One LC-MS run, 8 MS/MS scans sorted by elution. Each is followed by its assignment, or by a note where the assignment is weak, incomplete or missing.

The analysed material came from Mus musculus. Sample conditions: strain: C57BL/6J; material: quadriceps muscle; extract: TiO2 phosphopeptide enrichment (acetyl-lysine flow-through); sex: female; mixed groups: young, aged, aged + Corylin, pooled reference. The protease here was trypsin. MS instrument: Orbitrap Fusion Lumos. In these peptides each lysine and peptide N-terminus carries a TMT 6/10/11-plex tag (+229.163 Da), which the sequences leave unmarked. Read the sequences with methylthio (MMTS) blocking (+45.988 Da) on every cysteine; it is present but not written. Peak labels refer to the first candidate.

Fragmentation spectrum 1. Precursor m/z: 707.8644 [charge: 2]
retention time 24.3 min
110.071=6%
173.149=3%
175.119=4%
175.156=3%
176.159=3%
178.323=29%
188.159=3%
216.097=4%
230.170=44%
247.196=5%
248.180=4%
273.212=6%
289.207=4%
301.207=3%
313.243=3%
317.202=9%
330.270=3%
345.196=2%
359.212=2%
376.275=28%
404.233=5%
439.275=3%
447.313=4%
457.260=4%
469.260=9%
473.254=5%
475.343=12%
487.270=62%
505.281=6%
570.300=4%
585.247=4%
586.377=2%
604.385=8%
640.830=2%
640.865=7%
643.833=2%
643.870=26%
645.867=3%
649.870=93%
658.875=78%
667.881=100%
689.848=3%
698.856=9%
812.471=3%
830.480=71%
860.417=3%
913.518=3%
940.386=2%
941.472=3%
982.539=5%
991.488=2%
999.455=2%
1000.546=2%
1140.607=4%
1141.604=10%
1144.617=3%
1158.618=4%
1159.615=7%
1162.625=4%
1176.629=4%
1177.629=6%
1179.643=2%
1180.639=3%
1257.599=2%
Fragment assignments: 376.275 -> y1 +K | 475.343 -> y2 +V | 604.385 -> y3 +E | 830.480 -> y5 +PE | 317.202 -> b1 +S | 404.233 -> b2 +S | 585.247 -> b3 +T(+79.97) | 940.386 -> b6 +PEE | 586.377 -> y3-18 | 812.471 -> y5-18 | 913.518 -> y6-98 | 457.260 -> y6-98^2 | 1000.546 -> y7-98 | 487.270 -> b3-98 | 941.472 -> b7-98 | 289.207 -> a1 | 658.875 -> precursor-98^2 | 698.856 -> precursor-18^2 | 230.170 -> cleaved tag
Peptide: SST(+79.97)PEEVK
Assignment confidence: secure, 99%
Alternatives: none
Mass error: -1.1 ppm
Species: Mus musculus
Precursor neutral mass: 1413.714 Da
Order not fixed by the main ion series: P4-E5

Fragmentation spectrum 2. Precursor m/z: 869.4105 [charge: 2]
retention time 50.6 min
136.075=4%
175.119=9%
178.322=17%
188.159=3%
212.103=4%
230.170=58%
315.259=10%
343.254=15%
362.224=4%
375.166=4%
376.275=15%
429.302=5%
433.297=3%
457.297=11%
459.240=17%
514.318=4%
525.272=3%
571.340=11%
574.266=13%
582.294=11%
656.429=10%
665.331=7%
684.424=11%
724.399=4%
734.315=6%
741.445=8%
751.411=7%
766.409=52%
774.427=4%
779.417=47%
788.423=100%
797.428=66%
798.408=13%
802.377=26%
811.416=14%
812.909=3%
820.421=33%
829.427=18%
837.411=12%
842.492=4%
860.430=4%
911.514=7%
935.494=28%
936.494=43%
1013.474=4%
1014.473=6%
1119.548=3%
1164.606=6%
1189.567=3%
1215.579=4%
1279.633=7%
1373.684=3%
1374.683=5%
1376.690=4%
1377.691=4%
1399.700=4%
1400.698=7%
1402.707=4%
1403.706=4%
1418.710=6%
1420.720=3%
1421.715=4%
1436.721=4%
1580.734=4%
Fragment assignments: 376.275 -> y1 +K | 525.272 -> y2 +C | 582.294 -> y3 +G | 343.254 -> b1 +L | 457.297 -> b2 +N | 514.318 -> b3 +G | 571.340 -> b4 +G | 684.424 -> b5 +L | 741.445 -> b6 +G | 842.492 -> b7 +T | 665.331 -> y4-64 | 911.514 -> b8-98 | 315.259 -> a1 | 429.302 -> a2 | 656.429 -> a5 | 820.421 -> precursor-98^2 | 837.411 -> precursor-64^2 | 230.170 -> cleaved tag
Peptide: LNGGLGTS(+79.97)M(+15.99)GCK
Assignment confidence: probable, 95%
Alternatives: none
Mass error: -0.1 ppm
Species: Mus musculus
Precursor neutral mass: 1736.806 Da
Order not fixed by the main ion series: S8-M9
Probably co-isolated: GGDDLDPNYVLSSR (2+, m/z 868.94): 175.119 -> y1 | 459.240 -> b3 | 574.266 -> b4 | 724.399 -> y6 | 802.377 -> b6 | 935.494 -> y8 | 1013.474 -> b8

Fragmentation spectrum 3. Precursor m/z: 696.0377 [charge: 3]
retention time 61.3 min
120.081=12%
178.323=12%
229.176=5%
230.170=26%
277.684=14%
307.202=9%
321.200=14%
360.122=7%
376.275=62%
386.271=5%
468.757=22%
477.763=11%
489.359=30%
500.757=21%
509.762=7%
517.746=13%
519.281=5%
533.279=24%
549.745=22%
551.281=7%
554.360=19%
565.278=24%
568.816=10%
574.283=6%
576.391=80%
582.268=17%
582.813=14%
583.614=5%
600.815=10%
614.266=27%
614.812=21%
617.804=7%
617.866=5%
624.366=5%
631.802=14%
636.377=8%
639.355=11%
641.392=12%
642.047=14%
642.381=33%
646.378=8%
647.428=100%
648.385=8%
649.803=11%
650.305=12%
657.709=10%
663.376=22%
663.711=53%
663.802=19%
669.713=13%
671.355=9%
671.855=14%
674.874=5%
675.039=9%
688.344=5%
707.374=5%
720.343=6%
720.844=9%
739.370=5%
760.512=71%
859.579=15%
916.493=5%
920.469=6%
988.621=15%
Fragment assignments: 376.275 -> y1 +K | 489.359 -> y2 +L | 576.391 -> y3 +S | 647.428 -> y4 +A | 760.512 -> y5 +L | 859.579 -> y6 +V | 988.621 -> y7 +E | 386.271 -> b1 +R | 739.370 -> b4 +VS(+79.97)S | 549.745 -> b7^2 +PM(+15.99)D | 614.266 -> b8^2 +E | 663.802 -> b9^2 +V | 720.343 -> b10^2 +L | 554.360 -> b3-98 | 277.684 -> b3-98^2 | 641.392 -> b4-98 | 321.200 -> b4-98^2 | 500.757 -> b7-98^2 | 565.278 -> b8-98^2 | 614.812 -> b9-98^2 | 671.355 -> b10-98^2 | 663.376 -> precursor-98^3 | 360.122 -> int(PM(+15.99)D) | 230.170 -> cleaved tag | 671.855 -> b10-98^2+i | 720.844 -> b10^2+i
Peptide: RVS(+79.97)SPM(+15.99)DEVLASLK
Assignment confidence: probable, 90%
Alternatives: RVSS(+79.97)PM(+15.99)DEVLASLK [outside chance, 10%]
Mass error: -1.6 ppm
Species: Mus musculus
Precursor neutral mass: 2085.091 Da
Order not fixed by the main ion series: V2-S4, P5-D7

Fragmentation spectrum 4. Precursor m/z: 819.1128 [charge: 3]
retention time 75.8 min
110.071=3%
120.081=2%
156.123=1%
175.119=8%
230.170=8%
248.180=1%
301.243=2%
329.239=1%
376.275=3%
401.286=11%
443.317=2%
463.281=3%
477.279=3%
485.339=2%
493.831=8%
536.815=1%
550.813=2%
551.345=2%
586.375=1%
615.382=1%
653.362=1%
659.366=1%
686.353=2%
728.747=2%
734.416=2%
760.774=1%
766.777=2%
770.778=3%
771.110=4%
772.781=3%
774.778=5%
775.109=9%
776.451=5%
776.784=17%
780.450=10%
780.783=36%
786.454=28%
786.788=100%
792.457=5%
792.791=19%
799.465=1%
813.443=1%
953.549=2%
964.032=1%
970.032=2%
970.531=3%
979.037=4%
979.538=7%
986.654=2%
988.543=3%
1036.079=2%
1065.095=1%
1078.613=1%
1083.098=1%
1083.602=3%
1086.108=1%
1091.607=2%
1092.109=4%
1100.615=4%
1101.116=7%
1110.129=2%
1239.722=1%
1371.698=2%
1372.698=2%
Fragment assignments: 175.119 -> y1 +R | 401.286 -> y3 +LL | 986.654 -> y6 +LKD | 493.831 -> y6^2 | 551.345 -> y7^2 +D | 329.239 -> b1 +V | 485.339 -> b2 +R | 953.549 -> b6 | 477.279 -> b6^2 | 1100.615 -> b7 +F | 550.813 -> b7^2 | 615.382 -> b3-17 | 799.465 -> b5-17 | 1083.602 -> b7-17 | 1371.698 -> b10-98 | 686.353 -> b10-98^2 | 979.037 -> b13-98^2 | 301.243 -> a1 | 786.454 -> precursor-98^3 | 813.443 -> precursor-17^3 | 586.375 -> int(DLK) | 110.071 -> imm H | 120.081 -> imm F | 230.170 -> cleaved tag | 979.538 -> b13-98^2+i | 1372.698 -> b10-98+i
Peptide: VRFPSHFSS(+79.97)DLKDLLR
Assignment confidence: uncertain, 55%
Alternatives: VRFPSHFS(+79.97)SDLKDLLR [uncertain, 40%]
Precursor neutral mass: 2454.317 Da

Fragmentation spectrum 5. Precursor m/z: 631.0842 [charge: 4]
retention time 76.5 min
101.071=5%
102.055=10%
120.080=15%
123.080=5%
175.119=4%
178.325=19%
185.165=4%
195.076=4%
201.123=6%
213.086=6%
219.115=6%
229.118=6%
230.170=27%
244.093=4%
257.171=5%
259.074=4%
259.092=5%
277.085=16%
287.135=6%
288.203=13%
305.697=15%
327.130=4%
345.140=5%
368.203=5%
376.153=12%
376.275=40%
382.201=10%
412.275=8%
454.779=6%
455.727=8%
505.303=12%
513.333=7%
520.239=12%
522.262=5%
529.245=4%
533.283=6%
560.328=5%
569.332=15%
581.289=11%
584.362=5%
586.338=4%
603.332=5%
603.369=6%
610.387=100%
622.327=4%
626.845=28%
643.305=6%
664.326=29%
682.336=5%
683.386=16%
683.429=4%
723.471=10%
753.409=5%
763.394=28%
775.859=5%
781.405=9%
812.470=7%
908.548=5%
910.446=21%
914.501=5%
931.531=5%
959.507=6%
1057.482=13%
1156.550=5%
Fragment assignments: 376.275 -> y1 +K | 513.333 -> y2 +H | 257.171 -> y2^2 | 610.387 -> y3 +P | 305.697 -> y3^2 | 723.471 -> y4 +L | 908.548 -> y6 +GQ | 454.779 -> y6^2 | 505.303 -> y7^2 +T | 569.332 -> y9^2 +GA | 626.845 -> y10^2 +D | 683.386 -> y11^2 +I | 581.289 -> b3 +S(+79.97)IA | 682.336 -> b4 +T | 781.405 -> b5 +V | 910.446 -> b6 +E | 1057.482 -> b7 +M(+15.99) | 1156.550 -> b8 +V | 560.328 -> y9-18^2 | 412.275 -> b2-98 | 584.362 -> b4-98 | 664.326 -> b4-18 | 683.429 -> b5-98 | 763.394 -> b5-18 | 812.470 -> b6-98 | 959.507 -> b7-98 | 753.409 -> a5 | 201.123 -> int(TV) | 229.118 -> int(VE) | 244.093 -> int(DGA) | 259.074 -> int(EM(+15.99)-18) | 277.085 -> int(EM(+15.99)) | 287.135 -> int(TGQ) | 345.140 -> int(DGAT) | 376.153 -> int(VEM(+15.99)) | 101.071 -> imm Q | 102.055 -> imm E | 230.170 -> cleaved tag
Peptide: S(+79.97)IATVEM(+15.99)VIDGATGQLPHK
Assignment confidence: secure, 99%
Alternatives: none
Mass error: +0.5 ppm
Species: Mus musculus
Precursor neutral mass: 2520.308 Da
Order not fixed by the main ion series: S1-A3, G11-A12, G14-Q15

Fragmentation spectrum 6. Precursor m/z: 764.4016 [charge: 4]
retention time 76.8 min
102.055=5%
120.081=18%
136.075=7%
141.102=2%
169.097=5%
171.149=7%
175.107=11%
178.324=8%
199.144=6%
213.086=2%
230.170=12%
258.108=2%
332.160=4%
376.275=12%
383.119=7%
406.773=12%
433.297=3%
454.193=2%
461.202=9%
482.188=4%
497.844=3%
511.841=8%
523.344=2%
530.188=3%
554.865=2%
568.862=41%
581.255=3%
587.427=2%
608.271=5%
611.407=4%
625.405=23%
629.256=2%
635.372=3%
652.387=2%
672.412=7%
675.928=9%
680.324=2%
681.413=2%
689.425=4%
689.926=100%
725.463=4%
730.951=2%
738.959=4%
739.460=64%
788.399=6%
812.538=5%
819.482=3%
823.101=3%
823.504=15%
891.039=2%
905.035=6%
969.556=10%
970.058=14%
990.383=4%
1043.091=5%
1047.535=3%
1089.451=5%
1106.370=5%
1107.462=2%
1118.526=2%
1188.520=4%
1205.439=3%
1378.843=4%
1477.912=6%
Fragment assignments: 175.107 -> y2 +VG | 587.427 -> b1 +K | 812.538 -> b4 +GPA | 406.773 -> b4^2 | 511.841 -> b6^2 +PL | 568.862 -> b7^2 +N | 625.405 -> b8^2 +L | 1378.843 -> b9 +E | 689.926 -> b9^2 | 1477.912 -> b10 +V | 739.460 -> b10^2 | 823.504 -> b12^2 +PA | 905.035 -> b13^2 +Y | 969.556 -> b14^2 +E | 1043.091 -> b15^2 +F | 681.413 -> b9-17^2 | 730.951 -> b10-17^2 | 141.102 -> int(PA-28) | 169.097 -> int(PA) | 171.149 -> int(VV-28) | 199.144 -> int(VV) | 332.160 -> int(PAY) | 461.202 -> int(PAYE) | 608.271 -> int(PAYEF) | 102.055 -> imm E | 120.081 -> imm F | 136.075 -> imm Y | 230.170 -> cleaved tag | 970.058 -> b14^2+i
Peptide: KGPAPLNLEVPAYEFTS(+79.97)DDVVVVG
Assignment confidence: favoured, 65%
Alternatives: KGPAPLNLEVPAYEFT(+79.97)SDDVVVVG [outside chance, 30%]
Species: Mus musculus
Precursor neutral mass: 3053.577 Da

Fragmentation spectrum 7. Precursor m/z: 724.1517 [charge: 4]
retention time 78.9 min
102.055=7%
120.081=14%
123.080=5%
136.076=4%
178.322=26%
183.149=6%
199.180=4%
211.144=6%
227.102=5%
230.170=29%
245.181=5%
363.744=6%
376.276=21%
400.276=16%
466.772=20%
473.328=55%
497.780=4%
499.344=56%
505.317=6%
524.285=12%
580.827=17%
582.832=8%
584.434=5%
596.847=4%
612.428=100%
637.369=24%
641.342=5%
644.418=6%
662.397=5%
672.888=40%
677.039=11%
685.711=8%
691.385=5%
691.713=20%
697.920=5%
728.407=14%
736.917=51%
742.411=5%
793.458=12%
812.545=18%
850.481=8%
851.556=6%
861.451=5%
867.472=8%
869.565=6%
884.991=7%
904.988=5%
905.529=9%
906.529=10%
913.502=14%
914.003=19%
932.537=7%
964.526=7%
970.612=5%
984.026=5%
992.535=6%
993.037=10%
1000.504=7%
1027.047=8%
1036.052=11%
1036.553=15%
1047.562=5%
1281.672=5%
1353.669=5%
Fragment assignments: 376.276 -> y1 +K | 473.328 -> y2 +P | 932.537 -> y6 | 466.772 -> y6^2 | 1047.562 -> y7 +D | 524.285 -> y7^2 | 580.827 -> y8^2 +I | 637.369 -> y9^2 +L | 672.888 -> y10^2 +A | 736.917 -> y11^2 +Q | 793.458 -> y12^2 +L | 850.481 -> y13^2 +N | 400.276 -> b2 +VA | 499.344 -> b3 +V | 612.428 -> b4 +L | 812.545 -> b6 +IS | 869.565 -> b7 +G | 970.612 -> b8 +T | 728.407 -> y11-17^2 | 884.991 -> y14-98^2 | 913.502 -> y15-98^2 | 992.535 -> y17-98^2 | 1036.052 -> y18-98^2 | 851.556 -> b7-18 | 584.434 -> a4 | 230.170 -> cleaved tag | 914.003 -> y15-98^2+i | 993.037 -> y17-98^2+i | 1036.553 -> y18-98^2+i
Peptide: VAVLISGTGS(+79.97)NLQALIDSTRDPK
Assignment confidence: secure, 98%
Alternatives: none
Mass error: +1.7 ppm
Species: Mus musculus
Precursor neutral mass: 2892.578 Da
Order not fixed by the main ion series: V1-A2, I5-S6, G9-S10, S18-D21

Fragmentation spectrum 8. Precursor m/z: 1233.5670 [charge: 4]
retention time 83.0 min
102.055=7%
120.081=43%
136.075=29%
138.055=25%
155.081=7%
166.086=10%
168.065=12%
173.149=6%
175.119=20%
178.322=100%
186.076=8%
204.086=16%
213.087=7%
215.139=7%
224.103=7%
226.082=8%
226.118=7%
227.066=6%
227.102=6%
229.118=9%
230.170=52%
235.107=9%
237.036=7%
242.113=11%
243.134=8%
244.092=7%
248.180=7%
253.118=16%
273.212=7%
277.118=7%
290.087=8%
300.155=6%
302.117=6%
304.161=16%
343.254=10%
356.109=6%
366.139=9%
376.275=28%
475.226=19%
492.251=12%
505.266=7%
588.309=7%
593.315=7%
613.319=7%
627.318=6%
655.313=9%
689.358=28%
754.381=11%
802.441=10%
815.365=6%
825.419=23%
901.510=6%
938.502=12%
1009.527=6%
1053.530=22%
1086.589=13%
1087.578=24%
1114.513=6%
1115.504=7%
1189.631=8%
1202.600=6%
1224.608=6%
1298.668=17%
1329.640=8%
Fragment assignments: no ion series assigned
Peptide: none found
Precursor neutral mass: 4930.239 Da